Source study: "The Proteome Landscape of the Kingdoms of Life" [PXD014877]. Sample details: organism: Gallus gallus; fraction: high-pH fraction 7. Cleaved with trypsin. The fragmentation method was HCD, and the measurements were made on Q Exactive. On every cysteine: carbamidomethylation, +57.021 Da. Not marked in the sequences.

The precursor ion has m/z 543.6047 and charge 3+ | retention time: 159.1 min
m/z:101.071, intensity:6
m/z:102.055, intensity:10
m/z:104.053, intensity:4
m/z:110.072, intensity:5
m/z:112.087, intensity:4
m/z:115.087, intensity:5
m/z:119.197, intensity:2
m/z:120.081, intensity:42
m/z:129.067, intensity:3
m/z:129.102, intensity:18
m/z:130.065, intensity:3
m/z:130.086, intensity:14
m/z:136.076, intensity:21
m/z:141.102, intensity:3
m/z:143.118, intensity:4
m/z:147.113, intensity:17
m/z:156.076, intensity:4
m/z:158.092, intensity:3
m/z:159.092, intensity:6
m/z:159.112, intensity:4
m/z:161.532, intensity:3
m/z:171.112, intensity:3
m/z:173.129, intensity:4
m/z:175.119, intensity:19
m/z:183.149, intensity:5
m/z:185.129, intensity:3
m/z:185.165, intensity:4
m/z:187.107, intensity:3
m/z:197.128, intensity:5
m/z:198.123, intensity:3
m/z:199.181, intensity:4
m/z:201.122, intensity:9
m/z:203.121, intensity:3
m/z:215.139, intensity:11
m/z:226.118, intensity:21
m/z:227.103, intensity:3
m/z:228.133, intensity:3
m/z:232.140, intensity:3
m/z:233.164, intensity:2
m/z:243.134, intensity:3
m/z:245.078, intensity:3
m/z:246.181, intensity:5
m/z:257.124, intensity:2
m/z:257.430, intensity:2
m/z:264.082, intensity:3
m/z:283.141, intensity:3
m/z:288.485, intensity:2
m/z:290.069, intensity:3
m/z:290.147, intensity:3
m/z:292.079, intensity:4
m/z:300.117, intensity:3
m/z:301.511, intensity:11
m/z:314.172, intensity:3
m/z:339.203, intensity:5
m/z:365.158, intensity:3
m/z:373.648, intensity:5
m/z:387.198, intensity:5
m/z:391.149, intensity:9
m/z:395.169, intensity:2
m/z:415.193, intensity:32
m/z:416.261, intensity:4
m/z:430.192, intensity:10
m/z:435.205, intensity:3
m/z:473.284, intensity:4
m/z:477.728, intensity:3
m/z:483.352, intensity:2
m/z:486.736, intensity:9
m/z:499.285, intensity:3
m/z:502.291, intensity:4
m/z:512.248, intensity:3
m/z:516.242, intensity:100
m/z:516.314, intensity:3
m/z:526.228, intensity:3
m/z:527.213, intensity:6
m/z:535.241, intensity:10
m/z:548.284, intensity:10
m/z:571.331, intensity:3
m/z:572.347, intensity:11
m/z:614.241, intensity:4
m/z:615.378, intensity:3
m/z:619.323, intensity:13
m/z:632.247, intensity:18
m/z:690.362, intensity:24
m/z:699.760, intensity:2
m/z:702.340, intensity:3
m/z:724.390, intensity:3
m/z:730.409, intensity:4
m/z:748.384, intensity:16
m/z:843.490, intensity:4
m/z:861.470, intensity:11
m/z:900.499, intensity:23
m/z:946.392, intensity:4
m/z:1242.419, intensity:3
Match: CMVPSGPPIAAIMER
Chance of being right: 0.99
Other possibilities: n/a
PTMs: only the fixed ones
Chemical formula: C69H117N19O20S3
Calculated monoisotopic mass: 1627.7884 Da
Precursor mass error: +2.3 ppm
Matched intensity: 21%
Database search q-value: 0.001
Protein match: SET binding factor 1 (SBF1, A0A1D5PEM8)
Residues whose order the peaks leave open: C1-M2, P4-G6, P8-I9, M13-E14
What each peak is: immonium E (102.06); immonium M (104.05); immonium R-NH3 (112.09); y1-NH3+ (158.09); y1+ (175.12); a2+ (264.08); b2+ (292.08); b3+ (391.15); y3+ (435.21); y9++ (499.29); y4+ (548.28); b6-H2O+ (614.24); y5+ (619.32); b6+ (632.25); y6+ (690.36); y8+ (900.50)